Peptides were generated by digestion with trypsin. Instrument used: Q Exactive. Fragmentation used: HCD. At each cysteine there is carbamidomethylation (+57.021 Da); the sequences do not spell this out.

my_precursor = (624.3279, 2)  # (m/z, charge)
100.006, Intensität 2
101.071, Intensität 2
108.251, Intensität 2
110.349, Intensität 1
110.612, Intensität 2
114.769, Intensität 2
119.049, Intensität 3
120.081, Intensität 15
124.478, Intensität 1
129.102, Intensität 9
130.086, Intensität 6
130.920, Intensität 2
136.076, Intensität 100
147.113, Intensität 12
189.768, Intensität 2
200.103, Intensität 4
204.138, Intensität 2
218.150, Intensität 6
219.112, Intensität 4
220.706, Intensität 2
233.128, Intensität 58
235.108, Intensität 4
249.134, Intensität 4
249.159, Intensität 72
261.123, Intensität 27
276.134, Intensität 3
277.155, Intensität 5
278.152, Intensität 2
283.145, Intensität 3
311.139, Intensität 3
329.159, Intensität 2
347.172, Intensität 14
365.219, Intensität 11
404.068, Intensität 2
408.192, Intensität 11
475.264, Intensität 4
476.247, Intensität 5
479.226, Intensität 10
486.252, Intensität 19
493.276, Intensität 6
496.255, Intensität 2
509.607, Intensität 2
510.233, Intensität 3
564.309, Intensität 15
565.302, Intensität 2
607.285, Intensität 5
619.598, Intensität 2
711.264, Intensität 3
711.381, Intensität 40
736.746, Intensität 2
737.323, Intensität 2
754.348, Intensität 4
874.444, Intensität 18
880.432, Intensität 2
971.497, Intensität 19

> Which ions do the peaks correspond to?
136.076: Imm-Y | 249.159: a2 | 233.128: int. PY-28 | 711.381: y6 | 261.123: int. PY | 486.252: y8^2+ | 971.497: y8 | 874.444: y7 | 120.081: Imm-F | 564.309: y5 | 347.172: int. FAQ | 147.113: y1 | 408.192: int. PYF | 365.219: y3 | 479.226: int. PYFA | 129.102: y1-18 | 218.150: y2 | 493.276: y4 | 130.086: y1-17 | 277.155: b2 | 607.285: int. PYFAQ | 476.247: y4-17 | 219.112: int. FA | 475.264: y4-18 | 200.103: int. AQ | 311.139: int. YF | 276.134: int. QF | 283.145: int. YF-28 | 510.233: int. YFAQ | 101.071: Imm-Q

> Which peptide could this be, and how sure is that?
1) YIPYFAQFAK: secure

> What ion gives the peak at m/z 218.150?
The identity of the m/z 218.150 peak is y2: the last 2 residues (AK), charge 1+.

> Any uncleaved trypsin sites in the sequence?
None were missed.

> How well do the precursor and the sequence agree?
Calculated m/z 624.3266 implies an error of +2.1 ppm.